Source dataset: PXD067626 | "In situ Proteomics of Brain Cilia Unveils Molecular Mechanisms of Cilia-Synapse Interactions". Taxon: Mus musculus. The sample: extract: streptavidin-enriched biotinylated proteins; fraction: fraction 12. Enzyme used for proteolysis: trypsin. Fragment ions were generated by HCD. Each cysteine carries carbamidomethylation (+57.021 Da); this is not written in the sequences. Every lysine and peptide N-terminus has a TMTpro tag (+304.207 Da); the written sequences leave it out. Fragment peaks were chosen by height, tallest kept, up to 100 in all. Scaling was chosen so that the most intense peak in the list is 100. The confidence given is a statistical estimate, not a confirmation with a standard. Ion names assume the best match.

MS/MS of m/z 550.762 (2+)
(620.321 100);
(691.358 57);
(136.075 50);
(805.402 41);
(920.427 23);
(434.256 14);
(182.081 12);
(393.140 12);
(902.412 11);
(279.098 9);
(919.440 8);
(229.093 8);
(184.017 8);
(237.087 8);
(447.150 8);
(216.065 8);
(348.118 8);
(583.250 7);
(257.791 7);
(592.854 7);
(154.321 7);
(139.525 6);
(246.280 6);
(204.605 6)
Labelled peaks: 182.08 [y1], 434.26 [b1], 620.32 [b3], 691.36 [b4], 805.40 [b5], 919.44 [b6], 279.10 [y2-NH3], 393.14 [y3-NH3], 902.41 [b6-NH3], 229.09 [internal-NN], 136.08 [imm(Y)]
Top hit: EDAANNY, 98%
Modified residues: only the fixed ones; Molecular formula: C40[13C]7H70N10[15N]2O18; Calculated monoisotopic mass: 1099.5107 Da; Neutral mass: 1099.509 Da; Termini: one end was not made by the enzyme; Residues the ladder does not order: D2-A3